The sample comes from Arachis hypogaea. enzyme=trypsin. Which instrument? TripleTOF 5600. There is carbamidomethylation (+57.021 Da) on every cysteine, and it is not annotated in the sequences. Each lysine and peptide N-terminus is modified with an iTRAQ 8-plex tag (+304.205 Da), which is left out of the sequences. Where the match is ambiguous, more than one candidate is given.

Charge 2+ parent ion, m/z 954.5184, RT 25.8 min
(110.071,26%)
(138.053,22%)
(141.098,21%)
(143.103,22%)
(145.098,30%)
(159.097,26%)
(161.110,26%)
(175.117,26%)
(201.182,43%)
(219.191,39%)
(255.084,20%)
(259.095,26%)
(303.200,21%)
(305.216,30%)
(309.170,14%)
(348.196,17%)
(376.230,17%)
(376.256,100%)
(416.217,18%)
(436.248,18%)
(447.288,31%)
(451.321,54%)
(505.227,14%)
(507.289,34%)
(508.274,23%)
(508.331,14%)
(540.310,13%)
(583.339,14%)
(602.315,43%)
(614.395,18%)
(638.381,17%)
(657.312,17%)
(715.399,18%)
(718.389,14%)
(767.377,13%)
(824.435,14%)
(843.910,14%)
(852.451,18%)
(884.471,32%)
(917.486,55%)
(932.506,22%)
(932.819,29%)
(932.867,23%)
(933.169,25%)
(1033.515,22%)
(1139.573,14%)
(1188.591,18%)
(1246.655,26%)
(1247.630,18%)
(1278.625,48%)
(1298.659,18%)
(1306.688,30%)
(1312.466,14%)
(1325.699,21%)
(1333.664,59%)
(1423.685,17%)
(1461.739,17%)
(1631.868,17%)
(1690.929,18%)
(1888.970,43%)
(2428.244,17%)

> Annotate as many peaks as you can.
b1 (376.256); y12 (1333.664); y8 (917.486); y5 (602.315); b2 (447.288); b10 (1306.688); y1 (175.117); y11 (1246.655); y6 (715.399); y13 (1461.739)

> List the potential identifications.
  AAQSLTDAMIPTTQR [99%]

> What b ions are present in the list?
b1, b2 and b10.

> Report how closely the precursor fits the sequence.
The theoretical value, m/z 954.5117, yields a relative error of +7.0 ppm.